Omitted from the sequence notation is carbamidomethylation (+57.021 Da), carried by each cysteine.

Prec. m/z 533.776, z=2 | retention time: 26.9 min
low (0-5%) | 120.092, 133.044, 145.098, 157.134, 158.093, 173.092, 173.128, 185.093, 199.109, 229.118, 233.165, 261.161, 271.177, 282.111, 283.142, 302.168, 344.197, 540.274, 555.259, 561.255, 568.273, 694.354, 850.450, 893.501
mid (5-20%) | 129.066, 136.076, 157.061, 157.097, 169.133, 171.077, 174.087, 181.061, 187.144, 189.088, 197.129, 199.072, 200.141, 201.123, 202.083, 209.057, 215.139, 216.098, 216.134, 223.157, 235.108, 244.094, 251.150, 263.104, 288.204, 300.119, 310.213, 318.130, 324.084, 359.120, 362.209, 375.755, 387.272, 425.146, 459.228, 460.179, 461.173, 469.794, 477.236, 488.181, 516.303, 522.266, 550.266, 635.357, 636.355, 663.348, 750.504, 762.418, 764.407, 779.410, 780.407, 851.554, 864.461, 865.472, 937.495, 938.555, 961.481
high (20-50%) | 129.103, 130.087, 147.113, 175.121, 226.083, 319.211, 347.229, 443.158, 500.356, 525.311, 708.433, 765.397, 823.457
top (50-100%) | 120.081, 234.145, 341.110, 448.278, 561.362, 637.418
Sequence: ENDFITLSK - 99%
Molecular formula: C47H75N11O17
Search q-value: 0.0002
Peak labels: 120.081 [immonium F], 448.278 [y4+], 234.145 [y2+], 561.362 [y5+], 341.110 [b3-H2O+], 147.113 [y1+], 226.083 [b2-H2O+], 129.103 [y1-H2O+], 347.229 [y3+], 823.457 [y7+], 130.087 [y1-NH3+], 708.433 [y6+], 216.134 [y2-H2O+], 216.098 [a2+], 488.181 [b4-H2O+], 477.236 [DFIT internal], 362.209 [FIT internal], 244.094 [b2+], 359.120 [b3+], 937.495 [y8+], 344.197 [FIT-H2O internal]

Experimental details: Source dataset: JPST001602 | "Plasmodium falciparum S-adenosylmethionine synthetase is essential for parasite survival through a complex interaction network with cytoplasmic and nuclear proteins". Conditions of this sample: organism: Plasmodium falciparum; strain: NF54; extract: streptavidin pull-down of biotinylated proteins; method: nanoLC-MS/MS Orbitrap Exploris 480 DDA positive mode. Proteins were cut into peptides with trypsin. MS/MS fragmentation: HCD.